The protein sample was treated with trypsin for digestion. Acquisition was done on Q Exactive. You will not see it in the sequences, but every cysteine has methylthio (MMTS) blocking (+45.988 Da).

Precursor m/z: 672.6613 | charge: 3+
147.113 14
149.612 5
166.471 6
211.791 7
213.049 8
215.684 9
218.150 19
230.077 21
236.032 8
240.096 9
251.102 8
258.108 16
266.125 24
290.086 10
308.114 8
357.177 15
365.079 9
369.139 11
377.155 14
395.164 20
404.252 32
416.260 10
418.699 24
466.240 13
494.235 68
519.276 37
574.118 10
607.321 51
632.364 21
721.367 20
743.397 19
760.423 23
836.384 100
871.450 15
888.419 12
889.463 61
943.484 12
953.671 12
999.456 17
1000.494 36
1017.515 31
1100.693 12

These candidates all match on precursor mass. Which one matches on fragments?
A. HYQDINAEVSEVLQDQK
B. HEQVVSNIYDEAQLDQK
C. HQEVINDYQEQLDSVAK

Answer: C
b and y ions matched to peaks: 1 for A, 3 for B and 16 for C.

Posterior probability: 99%
Fragment ions: 836.384: b7; 494.235: b4; 889.463: y8; 607.321: b5; 519.276: y5; 1000.494: y9-NH3; 404.252: y4; 1017.515: y9; 266.125: b2; 418.699: b7++; 760.423: y7; 230.077: int(ND); 632.364: y6; 395.164: b3; 721.367: b6; 743.397: y7-NH3; 218.150: y2; 999.456: b8; 258.108: int(QE); 357.177: int(QEV); 871.450: y8-H2O; 377.155: b3-H2O; 147.113: y1; 466.240: a4; 240.096: int(QE-H2O)